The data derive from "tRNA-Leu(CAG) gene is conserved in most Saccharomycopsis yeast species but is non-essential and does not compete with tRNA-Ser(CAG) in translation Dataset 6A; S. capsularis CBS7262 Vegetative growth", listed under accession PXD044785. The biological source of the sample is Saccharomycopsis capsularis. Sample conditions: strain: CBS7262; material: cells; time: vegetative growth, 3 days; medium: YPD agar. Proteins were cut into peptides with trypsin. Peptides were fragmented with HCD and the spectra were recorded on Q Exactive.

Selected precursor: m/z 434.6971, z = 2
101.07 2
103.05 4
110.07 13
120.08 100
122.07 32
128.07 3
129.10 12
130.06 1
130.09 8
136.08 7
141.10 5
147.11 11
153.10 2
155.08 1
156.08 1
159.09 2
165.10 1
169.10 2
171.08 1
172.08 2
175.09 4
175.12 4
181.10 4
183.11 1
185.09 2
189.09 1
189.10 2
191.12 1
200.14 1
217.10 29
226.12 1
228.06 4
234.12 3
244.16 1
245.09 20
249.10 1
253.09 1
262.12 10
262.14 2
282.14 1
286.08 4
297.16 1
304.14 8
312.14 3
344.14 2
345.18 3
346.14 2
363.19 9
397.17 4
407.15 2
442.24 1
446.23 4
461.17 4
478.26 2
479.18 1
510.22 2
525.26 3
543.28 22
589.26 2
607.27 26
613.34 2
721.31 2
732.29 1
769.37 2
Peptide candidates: {"FNPM[+15.9949]TDK": "99%"}
Mods: oxidation on M4
Molecular formula: C37H57N9O13S
Theoretical neutral mass: 867.3797 Da
Mass error: -0.0 ppm
Matched intensity: 58%
Bond coverage: 6 of 6
Source protein: Aconitate hydratase, mitochondrial (DASC09_030410, A0AAV5QMB7)
Stretches of unproven order: none
Peak annotations:
101.07 2 ?
103.05 4 ?
110.07 13 ?
120.08 100 immonium F
122.07 32 ?
128.07 3 ?
129.10 12 y1-H2O
130.06 1 ?
130.09 8 y1-NH3
136.08 7 ?
141.10 5 ?
147.11 11 y1
153.10 2 ?
155.08 1 ?
156.08 1 ?
159.09 2 ?
165.10 1 ?
169.10 2 ?
171.08 1 ?
172.08 2 ?
175.09 4 ?
175.12 4 ?
181.10 4 ?
183.11 1 ?
185.09 2 ?
189.09 1 ?
189.10 2 ?
191.12 1 ?
200.14 1 ?
217.10 29 ?
226.12 1 ?
228.06 4 ?
234.12 3 a2
244.16 1 ?
245.09 20 b2-NH3
249.10 1 ?
253.09 1 ?
262.12 10 b2
262.14 2 y2
282.14 1 ?
286.08 4 ?
297.16 1 ?
304.14 8 y5^2+
312.14 3 ?
344.14 2 ?
345.18 3 y3-H2O
346.14 2 internal-PM[+15.9949]T
363.19 9 y3
397.17 4 ?
407.15 2 ?
442.24 1 ?
446.23 4 ?
461.17 4 internal-PM[+15.9949]TD
478.26 2 ?
479.18 1 ?
510.22 2 y4
525.26 3 ?
543.28 22 y5-CH4SO
589.26 2 y5-H2O
607.27 26 y5
613.34 2 ?
721.31 2 y6
732.29 1 ?
769.37 2 ?